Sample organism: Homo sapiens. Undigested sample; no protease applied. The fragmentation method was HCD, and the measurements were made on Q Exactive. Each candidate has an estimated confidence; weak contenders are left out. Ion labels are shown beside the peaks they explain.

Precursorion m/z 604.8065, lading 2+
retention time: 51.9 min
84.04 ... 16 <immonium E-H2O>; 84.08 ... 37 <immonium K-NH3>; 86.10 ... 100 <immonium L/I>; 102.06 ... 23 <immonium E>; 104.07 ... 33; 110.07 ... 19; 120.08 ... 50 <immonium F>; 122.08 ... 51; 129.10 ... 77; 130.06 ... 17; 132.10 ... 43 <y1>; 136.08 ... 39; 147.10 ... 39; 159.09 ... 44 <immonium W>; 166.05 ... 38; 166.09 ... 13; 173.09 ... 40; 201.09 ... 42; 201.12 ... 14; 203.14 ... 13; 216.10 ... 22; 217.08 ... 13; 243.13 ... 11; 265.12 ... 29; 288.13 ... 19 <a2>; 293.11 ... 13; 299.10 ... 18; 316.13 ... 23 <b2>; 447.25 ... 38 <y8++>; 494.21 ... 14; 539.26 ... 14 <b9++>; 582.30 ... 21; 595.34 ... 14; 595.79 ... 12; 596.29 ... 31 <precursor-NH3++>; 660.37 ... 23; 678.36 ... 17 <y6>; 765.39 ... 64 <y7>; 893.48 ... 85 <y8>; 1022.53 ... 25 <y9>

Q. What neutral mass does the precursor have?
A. Taking the proton mass 1.00728 off the m/z and then multiplying by 2 gives 1207.598 Da.

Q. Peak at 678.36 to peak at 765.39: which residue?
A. Measured gap 87.03 versus residue mass 87.03: a match to serine (S).

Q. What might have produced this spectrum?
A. WEKSGRGEFL
Conf.: 95%

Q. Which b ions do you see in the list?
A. b2 and b9.

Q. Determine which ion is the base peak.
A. Ion immonium L/I is the peak at m/z 86.10: the immonium ion of leucine or isoleucine.

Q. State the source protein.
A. THO complex subunit 2 (THOC2, Q8NI27), residues 16 to 25.

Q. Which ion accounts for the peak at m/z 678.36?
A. That peak, m/z 678.36, is y6: the last 6 residues (GRGEFL), charge 1+.